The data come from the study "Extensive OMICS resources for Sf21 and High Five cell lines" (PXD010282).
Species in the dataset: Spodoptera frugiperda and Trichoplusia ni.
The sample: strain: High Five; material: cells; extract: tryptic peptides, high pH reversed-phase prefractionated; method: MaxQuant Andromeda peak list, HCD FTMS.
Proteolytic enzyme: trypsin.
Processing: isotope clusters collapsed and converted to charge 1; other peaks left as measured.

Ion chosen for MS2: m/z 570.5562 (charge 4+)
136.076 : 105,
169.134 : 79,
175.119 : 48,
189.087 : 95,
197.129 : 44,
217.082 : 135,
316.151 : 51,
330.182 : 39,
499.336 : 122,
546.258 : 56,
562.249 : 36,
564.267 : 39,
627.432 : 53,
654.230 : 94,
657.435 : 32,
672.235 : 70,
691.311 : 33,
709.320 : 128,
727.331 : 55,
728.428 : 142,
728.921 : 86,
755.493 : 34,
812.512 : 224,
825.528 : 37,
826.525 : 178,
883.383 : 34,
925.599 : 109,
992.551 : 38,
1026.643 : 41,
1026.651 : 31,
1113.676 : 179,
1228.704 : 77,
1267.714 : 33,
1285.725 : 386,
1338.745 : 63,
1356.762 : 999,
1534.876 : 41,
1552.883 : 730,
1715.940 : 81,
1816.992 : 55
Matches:
#1 SEVFTYPVAGDSTLGQKPVKR - confident
Modifications: none
Mass error: -0.0 ppm
Bonds covered: 16 of 20
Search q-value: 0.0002
Source protein: Nucleolar protein 58 (LOC113501219, A0A7E5WD37)
Residues: 424-444
Organism: Trichoplusia ni
Observed mass: 2278.196 Da
Order not fixed by the main ion series: S1-E2, P7-V8, P18-K20
Annotated peaks:
- 1356.762: y13+
- 1552.883: y15+
- 1285.725: y12+
- 812.512: y7+
- 1113.676: y10+
- 217.082: b2+
- 709.320: b6-H2O+
- 499.336: y4+
- 925.599: y8+
- 136.076: imm(Y)
- 189.087: a2+
- 1715.940: y16+
- 169.134: PV-CO internal
- 1228.704: y11+
- 1338.745: y13-H2O+
- 546.258: b5-H2O+
- 727.331: b6+
- 1816.992: y17+
- 627.432: y5+
- 316.151: b3+
- 175.119: y1+
- 197.129: PV internal
- 1026.643: y9+
- 1534.876: y15-H2O+
- 564.267: b5+
- 755.493: y6+
- 1267.714: y12-H2O+